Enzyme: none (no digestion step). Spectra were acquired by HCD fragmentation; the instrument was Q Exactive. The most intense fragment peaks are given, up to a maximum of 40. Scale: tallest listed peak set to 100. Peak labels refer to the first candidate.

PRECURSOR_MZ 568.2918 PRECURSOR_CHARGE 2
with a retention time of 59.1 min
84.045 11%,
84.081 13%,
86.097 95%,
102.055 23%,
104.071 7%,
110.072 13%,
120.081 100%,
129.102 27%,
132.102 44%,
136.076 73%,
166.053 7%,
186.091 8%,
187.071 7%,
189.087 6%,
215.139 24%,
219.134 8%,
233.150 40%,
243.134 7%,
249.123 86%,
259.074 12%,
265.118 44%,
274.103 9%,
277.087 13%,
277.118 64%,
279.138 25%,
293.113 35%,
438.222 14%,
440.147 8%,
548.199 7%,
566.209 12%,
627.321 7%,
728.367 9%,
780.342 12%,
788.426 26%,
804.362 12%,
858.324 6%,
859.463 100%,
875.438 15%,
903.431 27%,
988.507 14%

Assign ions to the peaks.
84.045  imm E-H2O
86.097  imm L/I
102.055  imm E
120.081  imm F
132.102  y1
215.139  y2-H2O
233.150  y2
249.123  a2
277.118  b2
788.426  y7
804.362  b7
859.463  y8
875.438  a8
903.431  b8
988.507  y9

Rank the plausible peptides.
FEAGDRQVTL
ID confidence: confident, 99%

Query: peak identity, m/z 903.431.
You are looking at b8 at m/z 903.431, which corresponds to the first 8 residues (FEAGDRQV), charge 1+.

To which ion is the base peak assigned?
The peak at m/z 120.081 is the ion imm F, which here means the immonium ion of phenylalanine.

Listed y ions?
y1, y2, y7, y8 and y9.

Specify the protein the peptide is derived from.
Kelch domain-containing protein 4 (KLHDC4, Q8TBB5), residues 451 to 460.